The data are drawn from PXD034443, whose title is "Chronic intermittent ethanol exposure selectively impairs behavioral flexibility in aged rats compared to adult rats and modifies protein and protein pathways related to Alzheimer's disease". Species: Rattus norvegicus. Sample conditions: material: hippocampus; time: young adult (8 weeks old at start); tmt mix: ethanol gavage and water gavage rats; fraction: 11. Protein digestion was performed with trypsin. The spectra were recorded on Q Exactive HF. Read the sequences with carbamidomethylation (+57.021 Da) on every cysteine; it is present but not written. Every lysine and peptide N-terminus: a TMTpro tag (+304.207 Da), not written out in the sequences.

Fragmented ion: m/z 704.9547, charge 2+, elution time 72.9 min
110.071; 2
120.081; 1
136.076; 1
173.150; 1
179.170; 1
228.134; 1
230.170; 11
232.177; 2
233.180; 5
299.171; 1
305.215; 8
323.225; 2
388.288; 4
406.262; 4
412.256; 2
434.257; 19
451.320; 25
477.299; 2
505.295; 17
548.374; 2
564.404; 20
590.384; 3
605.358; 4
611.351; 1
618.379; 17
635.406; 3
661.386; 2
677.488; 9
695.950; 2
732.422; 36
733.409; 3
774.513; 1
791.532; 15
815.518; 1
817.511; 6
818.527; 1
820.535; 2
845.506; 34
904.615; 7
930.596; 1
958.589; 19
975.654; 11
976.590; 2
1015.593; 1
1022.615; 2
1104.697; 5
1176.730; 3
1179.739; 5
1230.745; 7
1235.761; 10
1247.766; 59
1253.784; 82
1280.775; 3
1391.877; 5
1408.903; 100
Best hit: EALNIIK
Est. probability: 65%
Next best: EALNILK [30%]
Measured neutral mass: 1407.895 Da
Peak assignments for the first candidate: 228.13 = int LN; 299.17 = int ALN; 305.22 = cleaved tag; 406.26 = a1; 412.26 = int ALNI; 434.26 = b1; 451.32 = y1; 477.30 = a2; 505.30 = b2; 564.40 = y2; 590.38 = a3; 618.38 = b3; 677.49 = y3; 695.95 = precursor-H2O^2+; 732.42 = b4; 791.53 = y4; 817.51 = a5; 845.51 = b5; 904.62 = y5; 930.60 = a6; 958.59 = b6; 975.65 = y6; 1408.90 = precursor